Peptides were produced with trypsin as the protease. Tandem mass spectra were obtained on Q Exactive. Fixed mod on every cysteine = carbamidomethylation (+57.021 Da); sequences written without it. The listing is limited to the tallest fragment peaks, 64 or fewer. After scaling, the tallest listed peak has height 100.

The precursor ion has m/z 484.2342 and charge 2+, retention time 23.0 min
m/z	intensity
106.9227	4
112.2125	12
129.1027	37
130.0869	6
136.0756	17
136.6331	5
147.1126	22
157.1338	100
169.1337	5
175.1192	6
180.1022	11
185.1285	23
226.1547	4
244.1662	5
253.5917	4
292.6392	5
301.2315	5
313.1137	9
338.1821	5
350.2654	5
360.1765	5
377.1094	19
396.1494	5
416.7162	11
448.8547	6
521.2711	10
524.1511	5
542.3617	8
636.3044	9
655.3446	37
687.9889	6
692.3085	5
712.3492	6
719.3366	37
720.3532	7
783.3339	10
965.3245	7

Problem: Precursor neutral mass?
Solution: The m/z less the proton mass (1.00728), all multiplied by 2, is 966.454 Da.

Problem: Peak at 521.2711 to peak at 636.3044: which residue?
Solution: The gap equals 115.0333 and corresponds to aspartate (D), which has a residue mass of 115.0269.

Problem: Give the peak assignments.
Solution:
* 129.1027 = y1-H2O
* 130.0869 = y1-NH3
* 147.1126 = y1
* 157.1338 = a2
* 185.1285 = b2
* 377.1094 = internal M[+15.9949]DN
* 521.2711 = y4
* 524.1511 = internal M[+15.9949]DNM[+15.9949]
* 636.3044 = y5
* 719.3366 = y6-CH4SO
* 783.3339 = y6

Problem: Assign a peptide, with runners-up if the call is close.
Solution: {"ALM[+15.9949]DNM[+15.9949]IK": 0.99}

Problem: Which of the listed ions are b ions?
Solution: b2.